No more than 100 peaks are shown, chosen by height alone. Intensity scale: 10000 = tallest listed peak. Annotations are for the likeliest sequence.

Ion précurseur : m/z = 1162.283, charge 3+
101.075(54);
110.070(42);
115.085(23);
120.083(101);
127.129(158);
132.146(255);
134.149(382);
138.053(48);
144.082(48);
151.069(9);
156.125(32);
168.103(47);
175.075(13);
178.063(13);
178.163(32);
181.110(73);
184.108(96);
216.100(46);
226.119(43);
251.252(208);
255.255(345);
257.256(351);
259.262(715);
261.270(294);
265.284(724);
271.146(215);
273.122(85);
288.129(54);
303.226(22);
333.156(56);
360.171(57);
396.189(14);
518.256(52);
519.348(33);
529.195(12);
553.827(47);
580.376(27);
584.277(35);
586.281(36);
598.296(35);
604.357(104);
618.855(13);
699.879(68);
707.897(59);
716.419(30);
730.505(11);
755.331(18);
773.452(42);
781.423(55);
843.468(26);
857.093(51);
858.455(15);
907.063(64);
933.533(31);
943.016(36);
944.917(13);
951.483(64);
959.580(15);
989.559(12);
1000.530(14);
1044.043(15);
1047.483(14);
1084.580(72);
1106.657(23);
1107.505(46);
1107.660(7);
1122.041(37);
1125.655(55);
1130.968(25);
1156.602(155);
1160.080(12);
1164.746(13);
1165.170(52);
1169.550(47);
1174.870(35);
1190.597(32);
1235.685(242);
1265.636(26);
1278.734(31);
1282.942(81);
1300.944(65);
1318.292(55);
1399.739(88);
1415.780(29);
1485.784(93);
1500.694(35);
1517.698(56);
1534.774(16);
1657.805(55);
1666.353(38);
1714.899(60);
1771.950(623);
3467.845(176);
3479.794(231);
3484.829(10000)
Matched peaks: 773.45 y5, 1771.95 y14, 943.02 y15 2+, 1000.53 y16 2+, 1044.04 y17 2+, 519.35 b2, 959.58 b6, 1106.66 b7, 1235.69 b8, 1485.78 b10, 1156.60 precursor-NH3 3+, 3484.83 precursor, 110.07 H immonium, 120.08 F immonium, 127.13 reporter, 132.15 reporter, 134.15 reporter, 1107.66 b7 isotope
What it could be: {"(+304.21)-LTQAQIFEYSDIPNFPQSTVQGHAGK(+304.21)": "60%"}
Precursor neutral mass: 3483.827 Da

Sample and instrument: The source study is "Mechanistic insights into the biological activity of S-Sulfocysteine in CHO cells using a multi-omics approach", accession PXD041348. Sample origin: Cricetulus griseus. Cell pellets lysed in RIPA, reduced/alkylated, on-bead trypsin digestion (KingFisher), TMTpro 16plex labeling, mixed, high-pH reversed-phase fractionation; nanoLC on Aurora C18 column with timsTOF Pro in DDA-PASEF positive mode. Experimental condition: run type: fraction series; strain: CHO-K1 GS; material: cells; extract: tryptic peptides, high pH reversed-phase fraction; fraction: fraction 3. Proteins were proteolysed with trypsin. MS instrument: timsTOF Pro.